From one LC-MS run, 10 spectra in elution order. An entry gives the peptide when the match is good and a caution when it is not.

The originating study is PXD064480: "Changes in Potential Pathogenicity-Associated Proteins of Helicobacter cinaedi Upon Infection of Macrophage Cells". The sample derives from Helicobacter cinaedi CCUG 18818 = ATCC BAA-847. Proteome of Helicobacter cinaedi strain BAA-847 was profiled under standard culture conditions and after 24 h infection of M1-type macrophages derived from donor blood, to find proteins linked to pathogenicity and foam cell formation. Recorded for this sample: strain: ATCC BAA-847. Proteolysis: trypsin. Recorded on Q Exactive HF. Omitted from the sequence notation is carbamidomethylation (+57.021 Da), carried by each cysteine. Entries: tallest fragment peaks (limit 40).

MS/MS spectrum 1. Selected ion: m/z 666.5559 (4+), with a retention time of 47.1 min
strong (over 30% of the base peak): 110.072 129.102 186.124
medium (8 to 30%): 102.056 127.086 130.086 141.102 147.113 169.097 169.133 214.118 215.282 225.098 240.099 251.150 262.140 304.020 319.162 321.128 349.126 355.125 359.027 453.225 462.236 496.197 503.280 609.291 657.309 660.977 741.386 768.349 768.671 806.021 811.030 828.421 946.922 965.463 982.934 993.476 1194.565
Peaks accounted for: 147.113 [y1 +K], 262.140 [y2 +D], 503.280 [y4 +LQ], 741.386 [y6 +HT], 828.421 [y7 +S], 946.922 [y16^2], 214.118 [b2 +NV], 129.102 [y1-H2O], 130.086 [y1-NH3], 186.124 [a2], 225.098 [int. HS], 102.056 [imm E], 110.072 [imm H]
Potential peptides: {"NVEQDLAHNTDTETEHSHTLQDK isolated at M+1": 0.90}
Modifications: none; Intensity explained: 52%; Backbone bonds with an ion: 7 of 22

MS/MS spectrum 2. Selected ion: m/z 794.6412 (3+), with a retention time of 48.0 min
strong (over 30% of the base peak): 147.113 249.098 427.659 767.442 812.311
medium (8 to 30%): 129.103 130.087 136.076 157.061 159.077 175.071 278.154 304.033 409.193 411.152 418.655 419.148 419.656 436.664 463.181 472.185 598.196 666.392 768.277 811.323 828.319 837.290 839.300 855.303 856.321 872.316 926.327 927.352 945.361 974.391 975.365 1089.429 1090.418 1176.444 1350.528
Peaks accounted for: 147.113 [y1 +K], 278.154 [y2 +M], 409.193 [y3 +M], 811.323 [y6 +CNQ], 974.391 [y7 +Y], 1089.429 [y8 +N(+0.98)], 1176.444 [y9 +S], 1350.528 [y11 +SS], 129.103 [y1-H2O], 130.087 [y1-NH3], 249.098 [b2-NH3], 598.196 [b5-NH3], 872.316 [b8-H2O], 436.664 [b8-H2O^2], 472.185 [b9-H2O^2], 136.076 [imm Y]
Potential peptides: {"QHM(+15.99)DSSTSAASSSN(+0.98)YCNQMMK": 0.65, "QHM(+15.99)DSSTSAASSSNYCN(+0.98)QMMK": 0.20, "something unlisted": 0.15}
The site of the modification is ambiguous.

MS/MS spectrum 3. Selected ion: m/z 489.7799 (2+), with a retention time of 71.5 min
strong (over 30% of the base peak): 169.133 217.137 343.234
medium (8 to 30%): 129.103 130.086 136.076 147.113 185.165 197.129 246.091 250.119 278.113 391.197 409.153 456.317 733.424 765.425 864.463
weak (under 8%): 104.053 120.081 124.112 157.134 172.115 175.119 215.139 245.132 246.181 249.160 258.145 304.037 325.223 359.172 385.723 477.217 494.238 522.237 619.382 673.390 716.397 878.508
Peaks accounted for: 147.113 [y1 +K], 246.181 [y2 +V], 343.234 [y3 +P], 456.317 [y4 +I], 619.382 [y5 +Y], 733.424 [y6 +N], 864.463 [y7 +M], 245.132 [b2 +IM], 359.172 [b3 +N], 522.237 [b4 +Y], 129.103 [y1-H2O], 130.086 [y1-NH3], 325.223 [y3-H2O], 716.397 [y6-NH3], 217.137 [a2], 169.133 [int. PV-CO], 197.129 [int. PV], 246.091 [int. MN], 250.119 [int. NY-CO], 278.113 [int. NY], 391.197 [int. NYI], 409.153 [int. MNY], 104.053 [imm M], 136.076 [imm Y]
Potential peptides: {"IMNYIPVK isolated at M+1": 0.99}
Modifications: none; Intensity explained: 86%; Backbone bonds with an ion: 7 of 7

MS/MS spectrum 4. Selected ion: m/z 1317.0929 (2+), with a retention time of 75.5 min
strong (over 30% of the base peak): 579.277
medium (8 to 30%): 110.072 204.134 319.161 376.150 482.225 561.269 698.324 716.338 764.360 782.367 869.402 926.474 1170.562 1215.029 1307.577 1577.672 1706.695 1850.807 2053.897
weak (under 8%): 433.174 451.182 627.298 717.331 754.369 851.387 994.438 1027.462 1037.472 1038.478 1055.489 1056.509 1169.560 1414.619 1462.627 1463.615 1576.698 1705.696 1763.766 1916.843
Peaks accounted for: 204.134 [y2 +GK], 319.161 [y3 +D], 482.225 [y4 +Y], 579.277 [y5 +P], 716.338 [y6 +H], 926.474 [y8 +PL], 1170.562 [y10 +N(+0.98)E], 1414.619 [y12 +ED], 1577.672 [y13 +Y], 1763.766 [y14 +W], 1850.807 [y15 +S], 994.438 [y16^2 +H], 782.367 [b7], 869.402 [b8 +S], 1055.489 [b9 +W], 1462.627 [b12 +YED], 1706.695 [b14 +N(+0.98)E], 1916.843 [b16 +PL], 2053.897 [b17 +H], 1027.462 [b17^2], 1215.029 [b20^2 +PYD], 561.269 [y5-H2O], 698.324 [y6-H2O], 1038.478 [y9-NH3], 627.298 [b6-H2O], 764.360 [b7-H2O], 851.387 [b8-H2O], 1037.472 [b9-H2O], 1307.577 [parent-H2O^2], 376.150 [int. PYD], 433.174 [int. PYDG], 110.072 [imm H]
Potential peptides: {"ITEEATHSWYEDN(+0.98)EPLHPYDGK isolated at M+1": 0.85, "ITEEATHSWYEDNEPLHPYDGK isolated at M+2": 0.05}
The extra dalton could be deamidation or an isotope peak.
Modifications: deamidation on N13; Intensity explained: 89%; Backbone bonds with an ion: 12 of 21

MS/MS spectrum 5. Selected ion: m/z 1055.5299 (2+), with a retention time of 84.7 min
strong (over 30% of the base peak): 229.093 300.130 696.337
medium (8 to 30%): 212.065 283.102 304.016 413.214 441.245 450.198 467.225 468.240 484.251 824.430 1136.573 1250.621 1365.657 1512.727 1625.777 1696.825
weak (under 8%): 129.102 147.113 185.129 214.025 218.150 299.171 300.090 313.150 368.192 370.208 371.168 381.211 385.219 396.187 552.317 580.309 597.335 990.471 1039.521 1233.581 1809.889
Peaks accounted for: 147.113 [y1 +K], 218.150 [y2 +A], 381.211 [y3 +Y], 468.240 [y4 +S], 696.337 [y6 +PM], 824.430 [y7 +K], 1039.521 [y9 +SQ], 1136.573 [y10 +P], 1250.621 [y11 +N], 1365.657 [y12 +D], 1512.727 [y13 +F], 1625.777 [y14 +L], 1696.825 [y15 +A], 229.093 [b2 +NN], 300.130 [b3 +A], 413.214 [b4 +I], 484.251 [b5 +A], 597.335 [b6 +L], 129.102 [y1-H2O], 1233.581 [y11-NH3], 212.065 [b2-NH3], 283.102 [b3-NH3], 396.187 [b4-NH3], 467.225 [b5-NH3], 580.309 [b6-NH3], 385.219 [a4], 185.129 [int. AI], 299.171 [int. NAI], 313.150 [int. PSQ], 370.208 [int. NAIA], 441.245 [int. PSQK]
Potential peptides: {"NNAIALFDNPSQKPMSYAK isolated at M+1": 0.99}
Modifications: none; Intensity explained: 91%; Backbone bonds with an ion: 15 of 18

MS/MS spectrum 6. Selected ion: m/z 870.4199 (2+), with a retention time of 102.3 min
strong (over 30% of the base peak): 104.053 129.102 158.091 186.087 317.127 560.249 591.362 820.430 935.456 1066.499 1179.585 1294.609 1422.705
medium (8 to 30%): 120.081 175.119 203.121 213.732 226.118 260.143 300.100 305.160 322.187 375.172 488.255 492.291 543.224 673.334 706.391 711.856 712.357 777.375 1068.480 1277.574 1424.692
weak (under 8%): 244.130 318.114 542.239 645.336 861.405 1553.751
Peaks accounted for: 175.119 [y1 +R], 322.187 [y2 +F], 492.291 [y4 +GI], 591.362 [y5 +V], 706.391 [y6 +D], 820.430 [y7 +N], 935.456 [y8 +D], 1066.499 [y9 +M], 1179.585 [y10 +I], 1294.609 [y11 +D], 1422.705 [y12 +K], 711.856 [y12^2], 1553.751 [y13 +M], 777.375 [y13^2], 186.087 [b2 +NA], 317.127 [b3 +M], 560.249 [b5 +KD], 673.334 [b6 +I], 305.160 [y2-NH3], 1277.574 [y11-NH3], 300.100 [b3-NH3], 542.239 [b5-H2O], 543.224 [b5-NH3], 158.091 [a2], 645.336 [a6], 861.405 [parent-NH3^2], 244.130 [int. KD], 260.143 [int. MK], 375.172 [int. MKD], 488.255 [int. MKDI], 104.053 [imm M], 120.081 [imm F], 712.357 [y12^2 13C]
Potential peptides: {"NAMKDIMDNDVGIFR isolated at M+1": 0.99}
Modifications: none; Intensity explained: 87%; Backbone bonds with an ion: 12 of 14

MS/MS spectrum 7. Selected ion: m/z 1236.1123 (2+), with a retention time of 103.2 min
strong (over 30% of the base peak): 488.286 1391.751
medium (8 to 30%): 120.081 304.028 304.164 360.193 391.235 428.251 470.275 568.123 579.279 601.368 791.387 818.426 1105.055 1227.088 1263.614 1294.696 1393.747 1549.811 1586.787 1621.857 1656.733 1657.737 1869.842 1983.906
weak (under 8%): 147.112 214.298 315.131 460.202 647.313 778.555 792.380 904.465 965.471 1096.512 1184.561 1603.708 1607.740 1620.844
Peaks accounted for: 147.112 [y1 +K], 391.235 [y3 +PF], 488.286 [y4 +P], 601.368 [y5 +I], 1294.696 [y11], 1391.751 [y12 +P], 1549.811 [y14 +GT], 1620.844 [y15 +A], 1105.055 [y21^2], 1869.842 [b18], 470.275 [y4-H2O], 1227.088 [parent-NH3^2], 120.081 [imm F], 1621.857 [y15 13C]
Potential peptides: {"FNSSGIN(+0.98)EAGTPPPRPMDIPPFK isolated at M+1": 0.75, "FN(+0.98)SSGINEAGTPPPRPMDIPPFK isolated at M+1": 0.10}

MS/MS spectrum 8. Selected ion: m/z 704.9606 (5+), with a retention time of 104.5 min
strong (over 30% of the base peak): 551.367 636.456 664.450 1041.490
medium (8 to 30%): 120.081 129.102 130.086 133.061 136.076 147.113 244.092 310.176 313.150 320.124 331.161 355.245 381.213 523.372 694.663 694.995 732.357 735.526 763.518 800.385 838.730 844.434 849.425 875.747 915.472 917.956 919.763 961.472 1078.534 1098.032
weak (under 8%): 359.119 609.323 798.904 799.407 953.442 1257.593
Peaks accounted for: 147.113 [y1 +K], 310.176 [y2 +Y], 381.213 [y3 +A], 609.323 [y5 +EV], 798.904 [y14^2], 849.425 [y15^2 +T], 917.956 [y16^2 +H], 961.472 [y17^2 +S], 1041.490 [y18^2 +C], 694.663 [y18^3], 1098.032 [y19^2 +I], 732.357 [y19^3], 800.385 [y21^3 +GF], 1257.593 [y22^2 +D], 838.730 [y22^3], 919.763 [y24^3 +N(+0.98)Q], 355.245 [b3 +VRV], 551.367 [b5 +PV], 664.450 [b6 +I], 763.518 [b7 +V], 129.102 [y1-H2O], 130.086 [y1-NH3], 120.081 [b2-NH3^2], 523.372 [a5], 636.456 [a6], 735.526 [a7], 244.092 [int. N(+0.98)Q], 320.124 [int. DGF], 359.119 [int. N(+0.98)QD], 136.076 [imm Y], 694.995 [y18^3 13C], 799.407 [y14^2 13C]
Potential peptides: {"VRVPVIVN(+0.98)QDGFICSHTAQSVRPFSDEVAYK isolated at M+1": 0.55, "VRVPVIVNQ(+0.98)DGFICSHTAQSVRPFSDEVAYK isolated at M+1": 0.25, "VRVPVIVNQDGFICSHTAQSVRPFSDEVAYK isolated at M+2": 0.05}
The extra dalton could be deamidation or an isotope peak.

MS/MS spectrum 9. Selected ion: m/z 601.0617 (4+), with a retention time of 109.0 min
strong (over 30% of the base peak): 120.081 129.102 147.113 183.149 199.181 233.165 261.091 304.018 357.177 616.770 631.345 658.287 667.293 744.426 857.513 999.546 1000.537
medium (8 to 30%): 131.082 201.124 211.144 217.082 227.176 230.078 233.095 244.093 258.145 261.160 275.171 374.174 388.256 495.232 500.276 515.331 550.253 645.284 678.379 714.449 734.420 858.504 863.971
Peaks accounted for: 147.113 [y1 +K], 275.171 [y2 +Q], 388.256 [y3 +L], 631.345 [y5 +NE], 744.426 [y6 +L], 857.513 [y7 +L], 495.232 [b4], 616.770 [b10^2], 667.293 [b11^2 +T], 129.102 [y1-H2O], 258.145 [y2-NH3], 500.276 [y4-NH3], 550.253 [b9-H2O^2], 658.287 [b11-H2O^2], 183.149 [int. PL-CO], 199.181 [int. LL-CO], 211.144 [int. PL], 217.082 [int. TD], 227.176 [int. LL], 230.078 [int. NN(+0.98)], 244.093 [int. NE], 357.177 [int. LNE], 120.081 [imm F]
Potential peptides: {"KNN(+0.98)HPNYFTDTPLLLNELQK isolated at M+1": 0.45, "KN(+0.98)NHPNYFTDTPLLLNELQK isolated at M+1": 0.40, "something unlisted": 0.15}

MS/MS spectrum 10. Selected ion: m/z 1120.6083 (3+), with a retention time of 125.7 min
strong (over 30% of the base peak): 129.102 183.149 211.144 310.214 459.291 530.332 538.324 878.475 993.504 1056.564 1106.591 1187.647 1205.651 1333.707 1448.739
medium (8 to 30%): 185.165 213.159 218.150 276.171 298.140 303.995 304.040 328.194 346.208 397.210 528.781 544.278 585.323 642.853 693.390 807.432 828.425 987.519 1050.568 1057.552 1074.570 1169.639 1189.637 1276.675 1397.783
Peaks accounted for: 218.150 [y2 +AK], 346.208 [y3 +Q], 459.291 [y4 +L], 530.332 [y5 +A], 693.390 [y6 +Y], 807.432 [y7 +N], 878.475 [y8 +A], 993.504 [y9 +N(+0.98)], 1106.591 [y10 +I], 1205.651 [y11 +V], 1276.675 [y12 +A], 1333.707 [y13 +G], 1448.739 [y14 +D], 213.159 [b2 +IV], 987.519 [b9], 1074.570 [b10 +S], 1187.647 [b11 +L], 642.853 [b12^2 +P], 1397.783 [b13 +L], 129.102 [y1-H2O], 828.425 [b7-NH3], 1056.564 [b10-H2O], 1057.552 [b10-NH3], 528.781 [b10-H2O^2], 1169.639 [b11-H2O], 585.323 [b11-H2O^2], 185.165 [a2], 183.149 [int. LP-CO], 211.144 [int. LP], 276.171 [int. FK], 310.214 [int. PLV], 538.324 [int. PLVLD]
Potential peptides: {"IVFKPMEAASLPLVLDSVDGAVIN(+0.98)ANYALQAK isolated at M+1": 0.90}
Modifications: deamidation on N24; Intensity explained: 88%; Backbone bonds with an ion: 19 of 31